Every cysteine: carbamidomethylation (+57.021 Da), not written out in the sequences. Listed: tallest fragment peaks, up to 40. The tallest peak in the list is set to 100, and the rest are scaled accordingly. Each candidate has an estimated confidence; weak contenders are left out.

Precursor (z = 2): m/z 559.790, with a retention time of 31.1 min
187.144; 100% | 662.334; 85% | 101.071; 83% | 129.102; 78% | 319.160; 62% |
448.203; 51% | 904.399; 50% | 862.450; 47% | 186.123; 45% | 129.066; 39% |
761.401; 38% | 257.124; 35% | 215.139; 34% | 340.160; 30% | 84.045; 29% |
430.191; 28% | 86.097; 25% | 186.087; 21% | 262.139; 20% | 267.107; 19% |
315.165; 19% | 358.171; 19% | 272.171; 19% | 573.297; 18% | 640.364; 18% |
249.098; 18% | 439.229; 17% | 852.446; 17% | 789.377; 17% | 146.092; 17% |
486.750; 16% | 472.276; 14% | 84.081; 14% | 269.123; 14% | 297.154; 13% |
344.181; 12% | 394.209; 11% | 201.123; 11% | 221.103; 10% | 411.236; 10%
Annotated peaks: y2 +KD at 262.139; y3 +G at 319.160; y4 +E at 448.203; y6 +TI at 662.334; y7 +V at 761.401; y8 +T at 862.450; b2 +AG at 129.066; b3 +Q at 257.124; b4 +T at 358.171; y4-H2O at 430.191; y9-H2O++ at 486.750; b4-H2O at 340.160; b5-H2O at 439.229; a2 at 101.071; int. GQ at 186.087; int. GK at 186.123; int. TI-CO at 187.144; int. TV at 201.123; int. TI at 215.139; int. EGK-H2O at 297.154; int. EGK at 315.165; int. TIE at 344.181; imm E-H2O at 84.045; imm K-NH3 at 84.081; imm L/I at 86.097
Putative peptide: AGQTVTIEGKD, probability 99%
Intensity explained: 73%; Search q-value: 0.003; Species: Amycolatopsis mediterranei; Cleavage: one end was not made by the enzyme

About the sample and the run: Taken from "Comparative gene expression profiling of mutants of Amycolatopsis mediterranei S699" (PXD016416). Species sampled: Amycolatopsis mediterranei S699. Sample conditions: material: cells. The digest was prepared with trypsin. Recorded on Q Exactive.